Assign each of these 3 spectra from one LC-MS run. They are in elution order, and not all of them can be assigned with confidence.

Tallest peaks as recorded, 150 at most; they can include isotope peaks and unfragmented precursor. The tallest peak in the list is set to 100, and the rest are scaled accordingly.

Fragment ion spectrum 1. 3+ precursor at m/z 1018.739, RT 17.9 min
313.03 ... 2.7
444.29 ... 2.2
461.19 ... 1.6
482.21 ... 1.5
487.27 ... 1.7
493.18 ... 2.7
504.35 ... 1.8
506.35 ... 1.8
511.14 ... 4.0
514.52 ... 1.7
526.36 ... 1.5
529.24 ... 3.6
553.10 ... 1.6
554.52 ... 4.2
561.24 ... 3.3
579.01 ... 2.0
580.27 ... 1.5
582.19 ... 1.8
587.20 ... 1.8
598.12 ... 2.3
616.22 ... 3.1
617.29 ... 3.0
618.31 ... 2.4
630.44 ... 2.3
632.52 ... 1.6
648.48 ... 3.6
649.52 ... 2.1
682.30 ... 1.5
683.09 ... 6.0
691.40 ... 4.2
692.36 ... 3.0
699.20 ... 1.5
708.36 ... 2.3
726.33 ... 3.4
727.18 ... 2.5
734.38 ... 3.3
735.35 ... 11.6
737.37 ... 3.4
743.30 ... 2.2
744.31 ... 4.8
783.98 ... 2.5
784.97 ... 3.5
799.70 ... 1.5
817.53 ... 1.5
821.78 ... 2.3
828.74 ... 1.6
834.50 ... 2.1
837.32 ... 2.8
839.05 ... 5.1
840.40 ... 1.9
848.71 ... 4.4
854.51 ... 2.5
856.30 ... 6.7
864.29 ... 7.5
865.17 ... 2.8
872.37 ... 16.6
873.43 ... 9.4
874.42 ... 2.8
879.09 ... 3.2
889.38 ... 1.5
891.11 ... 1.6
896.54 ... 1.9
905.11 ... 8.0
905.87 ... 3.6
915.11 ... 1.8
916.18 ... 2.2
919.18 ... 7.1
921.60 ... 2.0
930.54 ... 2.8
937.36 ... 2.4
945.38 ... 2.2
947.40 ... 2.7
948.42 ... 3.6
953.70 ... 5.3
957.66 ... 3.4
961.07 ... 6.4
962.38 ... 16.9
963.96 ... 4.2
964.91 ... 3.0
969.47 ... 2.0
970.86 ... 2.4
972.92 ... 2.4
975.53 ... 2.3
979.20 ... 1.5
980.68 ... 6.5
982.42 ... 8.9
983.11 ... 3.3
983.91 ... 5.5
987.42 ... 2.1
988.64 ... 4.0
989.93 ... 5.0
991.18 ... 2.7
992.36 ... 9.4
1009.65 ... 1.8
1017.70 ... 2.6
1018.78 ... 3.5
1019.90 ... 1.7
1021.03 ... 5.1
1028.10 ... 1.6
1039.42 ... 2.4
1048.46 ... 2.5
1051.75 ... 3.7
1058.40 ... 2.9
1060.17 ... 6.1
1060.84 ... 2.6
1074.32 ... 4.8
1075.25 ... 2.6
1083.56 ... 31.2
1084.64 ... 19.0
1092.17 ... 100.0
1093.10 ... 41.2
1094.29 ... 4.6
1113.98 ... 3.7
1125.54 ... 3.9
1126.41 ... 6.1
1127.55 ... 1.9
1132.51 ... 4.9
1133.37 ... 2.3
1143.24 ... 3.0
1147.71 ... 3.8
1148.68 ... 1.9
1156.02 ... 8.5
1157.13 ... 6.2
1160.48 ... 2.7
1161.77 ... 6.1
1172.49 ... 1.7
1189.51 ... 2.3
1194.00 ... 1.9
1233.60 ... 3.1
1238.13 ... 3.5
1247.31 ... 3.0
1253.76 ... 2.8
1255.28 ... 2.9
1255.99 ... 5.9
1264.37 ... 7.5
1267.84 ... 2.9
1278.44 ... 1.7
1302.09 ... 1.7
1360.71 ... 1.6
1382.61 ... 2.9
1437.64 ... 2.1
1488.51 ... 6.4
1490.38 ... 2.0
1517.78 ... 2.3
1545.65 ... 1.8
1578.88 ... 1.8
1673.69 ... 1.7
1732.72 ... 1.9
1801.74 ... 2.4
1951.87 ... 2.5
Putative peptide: (-17.03)-QSSY(+79.97)SQQPYNNQGQQQNM(+15.99)ESSGSQGGR (prob. 98%)
PTMs: cyclisation to pyroglutamate on the N-terminus, phosphorylation on Y4 and oxidation on M18
Bond coverage: 14 of 26
Measured neutral mass: 3053.195 Da
Order taken from the database: Q1-Y4, N11-Q12, G13-Q14, N17-M18, G22-R27
Assignments: 511.14 b4-H2O | 529.24 b4 | 561.24 y6 | 598.12 b5-H2O | 616.22 b5 | 691.40 y13++ | 735.35 y8 | 744.31 b6 | 783.98 y15++ | 864.29 y9 | 865.17 y9 M+1 | 872.37 b7 | 873.43 b7 M+1 | 905.11 y17++ | 962.38 y18++ | 969.47 b8 | 1092.17 y20++ | 1125.54 y11 | 1132.51 b9 | 1133.37 b9 M+1 | 1156.02 y21++ | 1488.51 b12 | 1801.74 b15

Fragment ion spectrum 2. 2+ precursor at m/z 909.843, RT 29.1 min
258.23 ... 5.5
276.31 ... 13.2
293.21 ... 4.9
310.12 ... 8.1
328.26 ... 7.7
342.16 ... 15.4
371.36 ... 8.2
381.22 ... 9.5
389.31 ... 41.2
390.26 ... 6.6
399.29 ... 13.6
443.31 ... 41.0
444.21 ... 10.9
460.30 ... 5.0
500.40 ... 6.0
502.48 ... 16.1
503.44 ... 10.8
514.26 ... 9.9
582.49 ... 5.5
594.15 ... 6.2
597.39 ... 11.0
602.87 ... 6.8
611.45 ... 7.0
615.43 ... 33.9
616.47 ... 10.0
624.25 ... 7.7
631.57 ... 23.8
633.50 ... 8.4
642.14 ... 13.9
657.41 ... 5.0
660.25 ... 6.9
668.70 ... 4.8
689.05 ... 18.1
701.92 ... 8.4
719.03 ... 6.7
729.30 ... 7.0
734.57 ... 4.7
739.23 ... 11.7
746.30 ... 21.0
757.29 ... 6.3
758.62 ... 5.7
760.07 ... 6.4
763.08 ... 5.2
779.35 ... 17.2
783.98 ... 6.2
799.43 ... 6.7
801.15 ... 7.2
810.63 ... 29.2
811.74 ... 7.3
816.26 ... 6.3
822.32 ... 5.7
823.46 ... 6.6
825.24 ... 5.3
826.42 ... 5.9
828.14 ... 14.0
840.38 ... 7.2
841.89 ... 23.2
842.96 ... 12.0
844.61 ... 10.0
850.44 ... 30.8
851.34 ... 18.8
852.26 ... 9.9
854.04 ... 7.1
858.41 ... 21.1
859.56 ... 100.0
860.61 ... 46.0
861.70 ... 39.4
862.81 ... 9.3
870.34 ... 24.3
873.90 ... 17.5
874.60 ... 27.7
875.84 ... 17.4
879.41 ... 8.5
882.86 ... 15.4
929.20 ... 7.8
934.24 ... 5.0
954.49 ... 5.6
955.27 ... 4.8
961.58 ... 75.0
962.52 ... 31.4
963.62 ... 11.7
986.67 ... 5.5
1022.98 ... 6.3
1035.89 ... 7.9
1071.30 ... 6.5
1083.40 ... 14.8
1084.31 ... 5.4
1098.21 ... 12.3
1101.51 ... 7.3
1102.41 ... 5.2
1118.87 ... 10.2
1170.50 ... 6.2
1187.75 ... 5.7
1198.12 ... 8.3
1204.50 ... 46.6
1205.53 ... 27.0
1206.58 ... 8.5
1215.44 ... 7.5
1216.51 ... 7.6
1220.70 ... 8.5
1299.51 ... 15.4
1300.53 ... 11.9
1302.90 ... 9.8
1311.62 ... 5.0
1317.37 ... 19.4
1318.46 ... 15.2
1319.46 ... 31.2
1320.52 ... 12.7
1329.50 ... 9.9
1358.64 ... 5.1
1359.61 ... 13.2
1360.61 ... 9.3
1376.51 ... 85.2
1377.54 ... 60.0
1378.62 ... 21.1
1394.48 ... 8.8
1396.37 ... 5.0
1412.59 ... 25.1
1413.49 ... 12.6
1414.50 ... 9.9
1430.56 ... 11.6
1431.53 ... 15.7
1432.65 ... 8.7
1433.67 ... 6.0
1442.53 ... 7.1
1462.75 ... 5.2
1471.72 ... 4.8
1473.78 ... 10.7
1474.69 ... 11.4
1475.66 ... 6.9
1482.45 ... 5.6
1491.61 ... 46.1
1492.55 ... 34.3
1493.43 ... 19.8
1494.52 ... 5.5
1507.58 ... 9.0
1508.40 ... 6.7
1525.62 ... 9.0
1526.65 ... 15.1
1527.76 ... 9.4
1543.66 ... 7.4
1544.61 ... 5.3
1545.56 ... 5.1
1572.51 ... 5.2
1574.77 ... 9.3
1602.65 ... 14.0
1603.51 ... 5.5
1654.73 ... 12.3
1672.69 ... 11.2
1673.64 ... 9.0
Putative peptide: TPEDGDY(+79.97)SY(+79.97)EIIEK (prob. 99%)
PTMs: phosphorylation on Y7 and phosphorylation on Y9
Bond coverage: 12 of 13
Measured neutral mass: 1817.671 Da
Order taken from the database: P2-E3
Assignments: 258.23 y2-H2O | 276.31 y2 | 310.12 b3-H2O | 328.26 b3 | 371.36 y3-H2O | 389.31 y3 | 390.26 y3 M+1 | 443.31 b4 | 444.21 b4 M+1 | 500.40 b5 | 502.48 y4 | 597.39 b6-H2O | 602.87 y8++ | 615.43 b6 | 616.47 b6 M+1 | 631.57 y5 | 689.05 y10++ | 840.38 b7-H2O | 858.41 b7 | 859.56 y13++ | 874.60 y6 | 961.58 y7 | 962.52 y7 M+1 | 1170.50 b9-H2O | 1204.50 y8 | 1205.53 y8 M+1 | 1299.51 b10-H2O | 1300.53 b10-H2O M+1 | 1317.37 b10 | 1318.46 b10 M+1 | 1319.46 y9 | 1320.52 y9 M+1 | 1358.64 y10-H2O | 1359.61 y10-NH3 | 1360.61 y10-NH3 M+1 | 1376.51 y10 | 1377.54 y10 M+1 | 1412.59 b11-H2O | 1413.49 b11-H2O M+1 | 1430.56 b11 | 1491.61 y11 | 1492.55 y11 M+1 | 1525.62 b12-H2O | 1543.66 b12 | 1544.61 b12 M+1 | 1602.65 y12-H2O | 1603.51 y12-H2O M+1 | 1654.73 b13-H2O | 1672.69 b13 | 1673.64 b13 M+1

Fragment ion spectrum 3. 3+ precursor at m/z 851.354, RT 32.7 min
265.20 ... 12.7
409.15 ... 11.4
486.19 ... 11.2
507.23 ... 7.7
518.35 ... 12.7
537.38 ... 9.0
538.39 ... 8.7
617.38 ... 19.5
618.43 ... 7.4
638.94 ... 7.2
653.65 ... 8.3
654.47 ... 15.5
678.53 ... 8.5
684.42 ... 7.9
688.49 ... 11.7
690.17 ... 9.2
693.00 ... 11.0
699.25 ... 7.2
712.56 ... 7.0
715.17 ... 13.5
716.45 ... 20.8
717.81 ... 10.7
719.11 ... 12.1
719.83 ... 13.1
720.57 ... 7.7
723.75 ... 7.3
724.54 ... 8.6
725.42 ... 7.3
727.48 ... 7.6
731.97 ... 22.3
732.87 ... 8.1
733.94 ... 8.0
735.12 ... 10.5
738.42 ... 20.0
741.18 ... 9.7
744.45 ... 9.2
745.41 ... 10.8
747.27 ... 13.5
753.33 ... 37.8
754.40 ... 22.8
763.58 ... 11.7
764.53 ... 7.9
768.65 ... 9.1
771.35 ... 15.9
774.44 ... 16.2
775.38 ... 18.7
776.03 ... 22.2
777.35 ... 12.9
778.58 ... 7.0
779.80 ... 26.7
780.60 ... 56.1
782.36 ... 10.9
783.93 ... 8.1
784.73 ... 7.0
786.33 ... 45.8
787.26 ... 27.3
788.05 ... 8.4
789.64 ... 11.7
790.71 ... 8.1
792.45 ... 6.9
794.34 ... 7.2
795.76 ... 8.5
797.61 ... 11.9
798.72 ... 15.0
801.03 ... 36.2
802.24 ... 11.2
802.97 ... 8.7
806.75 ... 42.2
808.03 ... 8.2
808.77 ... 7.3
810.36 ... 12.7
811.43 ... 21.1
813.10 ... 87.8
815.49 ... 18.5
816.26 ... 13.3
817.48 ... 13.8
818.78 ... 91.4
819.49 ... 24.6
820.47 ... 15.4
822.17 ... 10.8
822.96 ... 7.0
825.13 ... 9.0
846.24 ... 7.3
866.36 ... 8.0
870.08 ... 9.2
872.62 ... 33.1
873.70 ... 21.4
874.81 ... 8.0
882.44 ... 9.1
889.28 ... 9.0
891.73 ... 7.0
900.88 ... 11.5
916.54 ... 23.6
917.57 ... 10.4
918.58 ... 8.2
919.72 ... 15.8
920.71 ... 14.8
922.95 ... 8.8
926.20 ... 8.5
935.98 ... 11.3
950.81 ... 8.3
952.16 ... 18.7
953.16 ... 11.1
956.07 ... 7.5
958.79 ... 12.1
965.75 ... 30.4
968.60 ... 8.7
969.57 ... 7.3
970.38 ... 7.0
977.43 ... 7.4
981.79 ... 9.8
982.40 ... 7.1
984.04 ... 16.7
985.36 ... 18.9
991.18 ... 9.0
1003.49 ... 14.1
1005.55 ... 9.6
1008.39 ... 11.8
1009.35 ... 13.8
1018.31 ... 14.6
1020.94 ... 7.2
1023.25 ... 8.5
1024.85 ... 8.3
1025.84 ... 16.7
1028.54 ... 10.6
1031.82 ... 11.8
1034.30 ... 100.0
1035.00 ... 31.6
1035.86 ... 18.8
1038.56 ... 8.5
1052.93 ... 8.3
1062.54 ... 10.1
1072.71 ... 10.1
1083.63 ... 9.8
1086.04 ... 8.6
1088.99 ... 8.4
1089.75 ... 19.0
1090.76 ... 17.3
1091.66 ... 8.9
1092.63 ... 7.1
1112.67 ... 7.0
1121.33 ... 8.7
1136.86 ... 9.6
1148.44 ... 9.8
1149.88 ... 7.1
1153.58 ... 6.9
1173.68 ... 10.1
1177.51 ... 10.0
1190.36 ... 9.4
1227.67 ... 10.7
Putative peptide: DLEQPTY(+79.97)RYESSSYTDQFSR (prob. 70%); DLEQPTYRY(+79.97)ESSSYTDQFSR (prob. 15%)
These differ only in where the modification sits.
Measured neutral mass: 2551.040 Da
Assignments (top candidate): 409.15 y3 | 486.19 b4 | 537.38 y4 | 684.42 b6 | 688.49 b10++ | 731.97 b11++ | 753.33 y6 | 754.40 y6 M+1 | 775.38 b12++ or y18+++ | 813.10 y19+++ or y13++ | 818.78 b13++ | 916.54 y7 | 917.57 y7 M+1 | 985.36 y15++ or y8-H2O | 1003.49 y8 | 1008.39 b16++ | 1034.30 y16++ | 1072.71 b17++ | 1153.58 y18-H2O++ | 1177.51 y10

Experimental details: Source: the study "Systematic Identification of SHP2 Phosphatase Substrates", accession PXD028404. The biological material was derived from Homo sapiens. The sample: strain: HEK293 SHP2 knockout; material: cells; genotype: SHP2 C459S/D425A substrate-trapping mutant; treatment: EGF; extract: SHP2 substrate-trap immunoprecipitation, PolyMAC phosphopeptide enrichment. Proteins were subjected to digestion with trypsin. These are CID spectra acquired on LTQ Orbitrap Velos. Expect fragment mass errors of up to 0.5 m/z.